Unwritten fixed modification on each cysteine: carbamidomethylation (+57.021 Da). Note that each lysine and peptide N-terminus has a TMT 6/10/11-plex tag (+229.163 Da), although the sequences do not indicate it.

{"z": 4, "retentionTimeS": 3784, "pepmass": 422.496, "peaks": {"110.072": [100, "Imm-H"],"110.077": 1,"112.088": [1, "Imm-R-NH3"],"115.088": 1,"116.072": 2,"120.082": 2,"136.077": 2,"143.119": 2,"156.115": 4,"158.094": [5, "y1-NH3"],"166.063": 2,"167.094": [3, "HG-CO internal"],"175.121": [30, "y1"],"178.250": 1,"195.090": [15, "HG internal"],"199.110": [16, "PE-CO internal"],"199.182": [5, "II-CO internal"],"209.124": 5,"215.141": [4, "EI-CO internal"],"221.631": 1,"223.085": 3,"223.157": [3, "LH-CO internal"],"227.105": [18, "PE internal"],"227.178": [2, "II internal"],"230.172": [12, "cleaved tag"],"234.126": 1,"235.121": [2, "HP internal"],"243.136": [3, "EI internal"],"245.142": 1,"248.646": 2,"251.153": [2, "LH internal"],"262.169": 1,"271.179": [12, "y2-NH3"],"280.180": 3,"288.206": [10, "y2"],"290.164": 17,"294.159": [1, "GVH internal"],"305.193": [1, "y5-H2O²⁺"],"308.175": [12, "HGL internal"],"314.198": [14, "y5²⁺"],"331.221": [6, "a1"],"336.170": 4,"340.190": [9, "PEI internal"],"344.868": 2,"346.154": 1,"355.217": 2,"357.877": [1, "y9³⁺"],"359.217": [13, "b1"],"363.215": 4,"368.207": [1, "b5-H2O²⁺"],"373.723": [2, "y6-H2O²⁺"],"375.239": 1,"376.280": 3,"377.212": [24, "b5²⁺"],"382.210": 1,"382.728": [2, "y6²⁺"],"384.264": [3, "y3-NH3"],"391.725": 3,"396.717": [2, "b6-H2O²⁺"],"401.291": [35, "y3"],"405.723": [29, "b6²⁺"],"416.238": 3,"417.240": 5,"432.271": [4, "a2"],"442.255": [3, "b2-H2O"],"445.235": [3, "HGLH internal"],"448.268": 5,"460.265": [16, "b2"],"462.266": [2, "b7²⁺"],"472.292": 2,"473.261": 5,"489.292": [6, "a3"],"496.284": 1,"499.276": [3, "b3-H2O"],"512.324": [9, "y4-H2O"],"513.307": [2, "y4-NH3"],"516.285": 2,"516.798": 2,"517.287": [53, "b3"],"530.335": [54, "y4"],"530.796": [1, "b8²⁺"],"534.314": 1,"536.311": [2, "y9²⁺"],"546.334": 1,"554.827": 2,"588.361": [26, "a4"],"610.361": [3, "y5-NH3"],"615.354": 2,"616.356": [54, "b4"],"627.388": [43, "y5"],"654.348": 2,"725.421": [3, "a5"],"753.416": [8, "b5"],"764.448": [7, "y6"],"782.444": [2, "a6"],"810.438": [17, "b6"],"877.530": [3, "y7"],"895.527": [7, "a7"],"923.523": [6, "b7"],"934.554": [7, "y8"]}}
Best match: ETGVHGLHPEIIR
Posterior probability: 99%
Could also be: none close
PTMs: only the fixed ones
Cleavages seen: 12 of 12
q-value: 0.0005
From protein: Ribonuclease Y (rny, Q24W62)
Protein positions: 313-325
Taxon: Desulfitobacterium hafniense
Precursor neutral mass: 1685.955 Da
Specificity: one end was not made by the enzyme
Order not shown by the fragments: none

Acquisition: Source species: Desulfitobacterium hafniense DCB-2. Recorded for this sample: strain: DCB-2; material: cells; extract: OFF-Gel peptide fraction; fraction: 07. Peptides were produced with trypsin as the protease. The mass spectrometer used was Orbitrap Fusion Lumos, with HCD as the fragmentation method.